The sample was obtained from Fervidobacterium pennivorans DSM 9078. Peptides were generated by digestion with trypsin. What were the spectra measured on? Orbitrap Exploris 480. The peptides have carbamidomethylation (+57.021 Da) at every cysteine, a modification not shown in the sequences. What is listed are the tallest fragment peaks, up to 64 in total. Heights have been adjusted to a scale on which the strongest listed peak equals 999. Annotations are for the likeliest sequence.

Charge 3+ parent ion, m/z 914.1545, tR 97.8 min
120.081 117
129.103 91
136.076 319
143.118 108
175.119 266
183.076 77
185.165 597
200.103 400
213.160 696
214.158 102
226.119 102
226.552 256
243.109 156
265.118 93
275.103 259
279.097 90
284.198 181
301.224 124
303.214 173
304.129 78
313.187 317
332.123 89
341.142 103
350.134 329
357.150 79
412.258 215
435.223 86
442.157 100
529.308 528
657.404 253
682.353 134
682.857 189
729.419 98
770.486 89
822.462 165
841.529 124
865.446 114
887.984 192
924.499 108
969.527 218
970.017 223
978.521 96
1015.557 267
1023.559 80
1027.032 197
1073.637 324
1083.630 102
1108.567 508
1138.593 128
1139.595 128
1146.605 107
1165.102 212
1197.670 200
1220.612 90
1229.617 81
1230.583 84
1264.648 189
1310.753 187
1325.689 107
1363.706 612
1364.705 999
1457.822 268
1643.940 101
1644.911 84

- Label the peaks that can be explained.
  b(2) 213.160, a(2) 185.165, y(4) 529.308, y(18)(2+) 1108.567, int(AQ) 200.103, immonium Y 136.076, int(LAQ) 313.187, y(12) 1457.822, y(1) 175.119, y(5) 657.404, y(16)(2+) 969.527, b(4) 412.258, y(19)(2+) 1165.102, y(10) 1197.670, y(17)(2+) 1027.032, y(15)(2+) 887.984, y(21)(2+) 1264.648, y(11) 1310.753, b(3) 284.198, y(2) 303.214, y(14)(2+) 822.462, int(NQ) 243.109, y(7) 841.529, immonium F 120.081, b(20)-NH3(2+) 1146.605, y(9) 1083.630, y(14) 1643.940, int(YDY) 442.157, y(12)(2+) 729.419, int(YD) 279.097, y(20)-NH3(2+) 1220.612, y(6) 770.486, int(NNQ) 357.150

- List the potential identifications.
  VLAQIYDYMSVFLNNQAIKPEKR (99%)
Likely also present: EYGIPQDVTLLMYAGR [z=2] - b(3) 350.134, y(8) 924.499, y(9) 1023.559, y(10) 1138.593, y(12) 1363.706